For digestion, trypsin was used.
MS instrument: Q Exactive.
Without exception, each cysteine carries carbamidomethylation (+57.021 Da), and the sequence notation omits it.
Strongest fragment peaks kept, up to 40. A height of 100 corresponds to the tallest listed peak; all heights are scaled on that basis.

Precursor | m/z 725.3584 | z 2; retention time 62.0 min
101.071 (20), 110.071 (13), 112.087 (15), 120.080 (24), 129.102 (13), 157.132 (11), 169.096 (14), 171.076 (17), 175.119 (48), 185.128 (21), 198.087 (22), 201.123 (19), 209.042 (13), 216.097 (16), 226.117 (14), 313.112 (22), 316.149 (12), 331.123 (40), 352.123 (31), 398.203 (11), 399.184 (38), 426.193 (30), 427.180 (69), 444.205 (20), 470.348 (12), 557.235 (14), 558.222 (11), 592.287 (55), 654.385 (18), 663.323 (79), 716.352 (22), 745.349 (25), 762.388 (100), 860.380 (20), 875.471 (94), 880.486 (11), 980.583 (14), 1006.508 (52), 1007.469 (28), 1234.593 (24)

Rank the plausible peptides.
QSDLMIVAGTVCR
Match probability: 99%

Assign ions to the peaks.
  101.071 a1
  112.087 immonium R-NH3
  175.119 y1
  198.087 b2-H2O
  201.123 internal-TV
  216.097 b2
  313.112 b3-H2O
  316.149 internal-SDL
  331.123 b3
  426.193 b4-H2O
  427.180 b4-NH3
  444.205 b4
  557.235 b5-H2O
  558.222 b5-NH3
  592.287 y5
  663.323 y6
  716.352 precursor-H2O++
  762.388 y7
  875.471 y8
  1006.508 y9

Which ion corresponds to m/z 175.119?
m/z: 175.119 | Ion: y1 | Description: the last residue (R), charge 1+

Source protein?
NADH-quinone oxidoreductase subunit B (nuoB, A0A0K2G6K9), residues 72 to 84.